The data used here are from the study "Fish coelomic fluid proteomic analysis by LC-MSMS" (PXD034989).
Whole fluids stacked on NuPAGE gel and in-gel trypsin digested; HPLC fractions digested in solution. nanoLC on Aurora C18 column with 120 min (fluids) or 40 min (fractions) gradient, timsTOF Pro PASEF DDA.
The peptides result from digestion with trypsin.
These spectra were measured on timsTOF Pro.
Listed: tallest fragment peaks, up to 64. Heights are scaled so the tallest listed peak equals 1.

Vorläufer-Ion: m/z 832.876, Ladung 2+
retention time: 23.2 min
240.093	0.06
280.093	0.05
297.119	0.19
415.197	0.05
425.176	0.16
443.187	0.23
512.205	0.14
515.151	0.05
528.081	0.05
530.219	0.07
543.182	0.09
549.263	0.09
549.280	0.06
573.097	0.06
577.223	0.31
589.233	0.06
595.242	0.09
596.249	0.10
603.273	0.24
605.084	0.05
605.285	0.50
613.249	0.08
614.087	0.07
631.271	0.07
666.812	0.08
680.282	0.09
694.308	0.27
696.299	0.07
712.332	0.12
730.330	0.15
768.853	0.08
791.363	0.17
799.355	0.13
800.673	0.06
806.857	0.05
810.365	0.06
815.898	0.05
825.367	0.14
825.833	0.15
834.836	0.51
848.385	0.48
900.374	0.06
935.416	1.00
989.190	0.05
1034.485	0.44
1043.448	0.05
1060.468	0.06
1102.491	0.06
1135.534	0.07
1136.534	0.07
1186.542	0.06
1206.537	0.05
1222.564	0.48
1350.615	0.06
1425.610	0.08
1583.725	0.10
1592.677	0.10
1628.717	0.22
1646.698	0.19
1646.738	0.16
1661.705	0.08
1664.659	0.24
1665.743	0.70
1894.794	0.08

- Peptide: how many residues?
  Length: 16 residues.

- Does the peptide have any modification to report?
  No, none.

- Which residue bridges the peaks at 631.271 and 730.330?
  Between the peaks lies a gap of 99.059, matching valine (V), for which the residue mass is 99.068.

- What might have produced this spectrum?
  EGQQSTVSGWGGTENK [99%]

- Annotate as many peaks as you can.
  935.42 y9
605.29 y6
1222.56 y12
848.39 y8
1034.49 y10
603.27 y12-NH3 2+
443.19 b4
297.12 b3-H2O
791.36 y7
425.18 b4-H2O
730.33 b7
512.21 b5-H2O
799.36 b8-H2O
613.25 b6-H2O
666.81 y13-H2O 2+
530.22 b5
1136.53 y11 isotope
631.27 b6
1135.53 y11
1060.47 b10
1350.62 y13
1043.45 b10-NH3

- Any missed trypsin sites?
  No missed cleavages.

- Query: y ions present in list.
  y6, y7, y8, y9, y10, y11, y12 and y13.

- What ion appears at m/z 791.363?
  m/z 791.363 corresponds to y7, i.e. the last 7 residues (WGGTENK), charge 1+.